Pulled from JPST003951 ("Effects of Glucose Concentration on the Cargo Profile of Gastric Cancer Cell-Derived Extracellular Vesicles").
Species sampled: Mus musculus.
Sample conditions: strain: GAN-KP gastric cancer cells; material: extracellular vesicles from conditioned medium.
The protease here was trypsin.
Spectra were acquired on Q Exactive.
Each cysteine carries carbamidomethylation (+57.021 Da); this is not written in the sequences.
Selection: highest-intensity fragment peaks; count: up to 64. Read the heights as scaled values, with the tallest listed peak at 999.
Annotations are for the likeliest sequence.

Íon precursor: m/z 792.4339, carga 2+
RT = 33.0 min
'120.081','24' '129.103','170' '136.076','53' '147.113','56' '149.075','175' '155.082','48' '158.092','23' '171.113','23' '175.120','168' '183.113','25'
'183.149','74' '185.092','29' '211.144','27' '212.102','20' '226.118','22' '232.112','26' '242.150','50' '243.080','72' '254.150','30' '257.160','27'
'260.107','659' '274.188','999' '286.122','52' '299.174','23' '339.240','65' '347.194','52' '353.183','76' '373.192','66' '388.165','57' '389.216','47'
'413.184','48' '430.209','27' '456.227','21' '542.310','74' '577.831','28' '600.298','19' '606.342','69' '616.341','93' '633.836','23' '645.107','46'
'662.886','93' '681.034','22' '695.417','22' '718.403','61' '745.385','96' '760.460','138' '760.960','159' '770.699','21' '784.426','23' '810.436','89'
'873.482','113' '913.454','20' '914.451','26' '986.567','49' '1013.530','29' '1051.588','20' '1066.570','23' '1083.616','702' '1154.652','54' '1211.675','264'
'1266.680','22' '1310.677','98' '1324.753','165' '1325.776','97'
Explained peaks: 175.120 (y1) | 274.188 (y2) | 389.216 (y3) | 616.341 (y5) | 745.385 (y6) | 873.482 (y7) | 986.567 (y8) | 1083.616 (y9) | 542.310 (y9²⁺) | 1154.652 (y10) | 577.831 (y10²⁺) | 1211.675 (y11) | 606.342 (y11²⁺) | 1324.753 (y12) | 662.886 (y12²⁺) | 260.107 (b2) | 373.192 (b3) | 430.209 (b4) | 1310.677 (b12) | 158.092 (y1-NH3) | 257.160 (y2-NH3) | 718.403 (y13-NH3²⁺) | 243.080 (b2-NH3) | 413.184 (b4-NH3) | 232.112 (a2) | 171.113 (internal IG) | 183.149 (internal PI-CO) | 211.144 (internal PI) | 226.118 (internal GAP) | 242.150 (internal QI) | 299.174 (internal QIG) | 339.240 (internal PIK)
Candidate: MQIGAPIKENIDVR
Match confidence: confident, 99%
Molecular formula: C68H118N20O21S
Calculated monoisotopic mass: 1582.8501 Da
Precursor error: +2.0 ppm
Matched intensity: 72%
Protein: Polypeptide N-acetylgalactosaminyltransferase 3 (Galnt3, P70419)
Precursor neutral mass: 1582.853 Da
Residues the ladder does not order: M1-Q2, N10-I11